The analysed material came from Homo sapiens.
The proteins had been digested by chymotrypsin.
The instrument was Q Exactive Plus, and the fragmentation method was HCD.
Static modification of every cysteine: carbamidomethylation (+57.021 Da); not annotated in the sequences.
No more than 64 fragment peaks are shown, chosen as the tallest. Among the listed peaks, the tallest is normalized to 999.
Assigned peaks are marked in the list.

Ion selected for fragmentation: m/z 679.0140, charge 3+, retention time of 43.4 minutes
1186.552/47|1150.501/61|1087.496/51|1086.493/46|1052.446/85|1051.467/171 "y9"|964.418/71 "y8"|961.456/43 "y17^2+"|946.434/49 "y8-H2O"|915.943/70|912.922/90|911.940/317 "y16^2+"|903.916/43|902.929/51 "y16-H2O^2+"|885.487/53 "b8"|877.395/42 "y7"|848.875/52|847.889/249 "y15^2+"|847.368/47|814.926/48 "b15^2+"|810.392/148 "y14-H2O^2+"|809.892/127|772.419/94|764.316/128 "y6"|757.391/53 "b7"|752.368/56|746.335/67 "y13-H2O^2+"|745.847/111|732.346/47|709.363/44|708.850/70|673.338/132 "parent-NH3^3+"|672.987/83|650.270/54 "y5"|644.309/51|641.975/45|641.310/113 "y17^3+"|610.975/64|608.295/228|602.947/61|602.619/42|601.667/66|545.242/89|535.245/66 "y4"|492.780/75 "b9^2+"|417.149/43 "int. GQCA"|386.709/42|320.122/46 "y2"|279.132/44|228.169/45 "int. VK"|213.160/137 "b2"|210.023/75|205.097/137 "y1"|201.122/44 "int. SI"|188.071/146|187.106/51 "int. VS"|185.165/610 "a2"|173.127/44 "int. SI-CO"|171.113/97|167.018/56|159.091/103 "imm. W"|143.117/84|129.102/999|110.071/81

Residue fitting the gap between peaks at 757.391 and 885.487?
Taking the difference yields 128.096, in agreement with lysine (K), residue mass 128.095.

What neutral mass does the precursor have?
(m/z − 1.00728) × 3 = 2034.020 Da.

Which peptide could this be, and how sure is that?
1) LVKGQCAKVSSINDKSDW (confidence 99%)